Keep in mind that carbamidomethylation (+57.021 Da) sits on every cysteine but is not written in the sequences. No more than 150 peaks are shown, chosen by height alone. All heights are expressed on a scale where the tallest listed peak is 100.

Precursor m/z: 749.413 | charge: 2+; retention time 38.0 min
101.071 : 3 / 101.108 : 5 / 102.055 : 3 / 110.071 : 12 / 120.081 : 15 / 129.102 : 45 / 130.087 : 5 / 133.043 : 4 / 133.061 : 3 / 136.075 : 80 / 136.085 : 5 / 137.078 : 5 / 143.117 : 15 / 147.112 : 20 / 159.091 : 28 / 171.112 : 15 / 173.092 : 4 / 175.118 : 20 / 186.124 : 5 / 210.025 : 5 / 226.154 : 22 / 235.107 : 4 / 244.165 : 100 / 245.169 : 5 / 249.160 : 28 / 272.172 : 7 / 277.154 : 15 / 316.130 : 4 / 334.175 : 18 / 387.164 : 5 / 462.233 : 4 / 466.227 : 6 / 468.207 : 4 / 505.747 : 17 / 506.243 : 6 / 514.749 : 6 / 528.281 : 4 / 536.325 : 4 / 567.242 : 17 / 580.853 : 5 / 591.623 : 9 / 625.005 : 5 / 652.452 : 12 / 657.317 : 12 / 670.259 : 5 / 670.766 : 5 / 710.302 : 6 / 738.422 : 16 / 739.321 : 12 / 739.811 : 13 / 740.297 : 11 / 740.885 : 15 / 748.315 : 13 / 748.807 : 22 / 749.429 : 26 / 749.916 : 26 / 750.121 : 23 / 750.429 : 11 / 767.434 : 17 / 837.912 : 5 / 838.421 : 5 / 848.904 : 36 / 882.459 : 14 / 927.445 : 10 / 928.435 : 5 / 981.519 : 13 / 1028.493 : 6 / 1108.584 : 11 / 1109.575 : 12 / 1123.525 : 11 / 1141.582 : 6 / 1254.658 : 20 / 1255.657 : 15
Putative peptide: FGKEWAHATIIPK
Estimated confidence: 99%
Formula: C72H108N18O17
Calculated mass: 1496.8140 Da
Explained intensity: 35%
Cleavages seen: 6 of 12
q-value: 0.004
Taxon: Homo sapiens
Ion assignments: 101.108 immonium K, 102.055 immonium E, 110.071 immonium H, 120.081 immonium F, 129.102 y1-H2O, 130.087 y1-NH3, 147.112 y1, 159.091 immonium W, 226.154 y2-H2O, 244.165 y2, 245.169 y2 13C, 387.164 internal-EWA, 462.233 b4, 505.747 b9-H2O²⁺, 506.243 b9-H2O²⁺ 13C, 514.749 b9²⁺, 927.445 b8, 1028.493 b9, 1141.582 b10, 1254.658 b11, 1255.657 b11 13C

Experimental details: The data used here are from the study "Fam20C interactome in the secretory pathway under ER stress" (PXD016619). In terms of species, the sample is from Homo sapiens. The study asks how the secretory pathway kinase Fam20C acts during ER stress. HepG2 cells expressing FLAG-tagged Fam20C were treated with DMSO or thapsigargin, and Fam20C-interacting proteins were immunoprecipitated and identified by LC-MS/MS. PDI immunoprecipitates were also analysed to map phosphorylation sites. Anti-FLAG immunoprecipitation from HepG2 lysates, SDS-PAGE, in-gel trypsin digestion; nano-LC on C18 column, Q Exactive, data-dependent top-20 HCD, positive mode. The sample: strain: HepG2; material: cells; genotype: FLAG-tagged Fam20C overexpression; extract: anti-FLAG immunoprecipitation, in-gel digest. Cleaved with trypsin. Mass spectrometer: Q Exactive. Fragmentation method: HCD.